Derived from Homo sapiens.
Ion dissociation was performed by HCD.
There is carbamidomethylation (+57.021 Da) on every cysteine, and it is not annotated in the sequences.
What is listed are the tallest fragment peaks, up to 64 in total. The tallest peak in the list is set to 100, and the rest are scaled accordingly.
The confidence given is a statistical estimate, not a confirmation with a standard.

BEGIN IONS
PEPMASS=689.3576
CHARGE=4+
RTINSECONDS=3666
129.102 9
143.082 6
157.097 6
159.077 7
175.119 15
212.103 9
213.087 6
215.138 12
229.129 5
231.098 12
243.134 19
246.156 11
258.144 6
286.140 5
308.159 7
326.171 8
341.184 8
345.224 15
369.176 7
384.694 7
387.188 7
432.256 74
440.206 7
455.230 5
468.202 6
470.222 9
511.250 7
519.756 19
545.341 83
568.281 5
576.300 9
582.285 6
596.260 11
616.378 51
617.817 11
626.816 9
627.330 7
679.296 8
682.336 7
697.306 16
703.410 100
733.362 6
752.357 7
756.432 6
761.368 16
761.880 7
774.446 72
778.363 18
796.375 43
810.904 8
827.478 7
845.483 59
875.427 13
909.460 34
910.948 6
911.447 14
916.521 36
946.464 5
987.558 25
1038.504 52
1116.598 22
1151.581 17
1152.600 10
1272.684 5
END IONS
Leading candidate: AMQHQTVLELTETGVEAAAASAISVAR (very high, 99%)
Mods: none; Precursor error: -0.2 ppm; Explained intensity: 89%; Species: Homo sapiens; Observed mass: 2753.401 Da
Assigned peaks: int(GV-CO) (129.102), int(AA) (143.082), int(GV) (157.097), int(TG) (159.077), y_1 (175.119), int(TE-H2O) (213.087), int(LT) (215.138), y_2-NH3 (229.129), int(TE) (231.098), int(LE) (243.134), y_2 (246.156), int(TGV) (258.144), int(GVE) (286.140), y_3 (345.224), int(ETGV) (387.188), y_4 (432.256), a_4 (440.206), b_8^2 (455.230), b_4 (468.202), b_9^2 (519.756), y_5 (545.341), b_10^2 (576.300), b_5 (596.260), y_6 (616.378), b_11-H2O^2 (617.817), b_11^2 (626.816), b_6-H2O (679.296), b_12-H2O^2 (682.336), b_6 (697.306), y_7 (703.410), y_8-H2O (756.432), b_14-H2O^2 (761.368), y_8 (774.446), b_7-H2O (778.363), b_7 (796.375), b_15-H2O^2 (810.904), y_9-H2O (827.478), y_9 (845.483), b_16-H2O^2 (875.427), b_8 (909.460), b_17-H2O^2 (910.948), y_10 (916.521), b_18-H2O^2 (946.464), y_11 (987.558), b_9 (1038.504), y_12 (1116.598), b_10 (1151.581), y_14 (1272.684)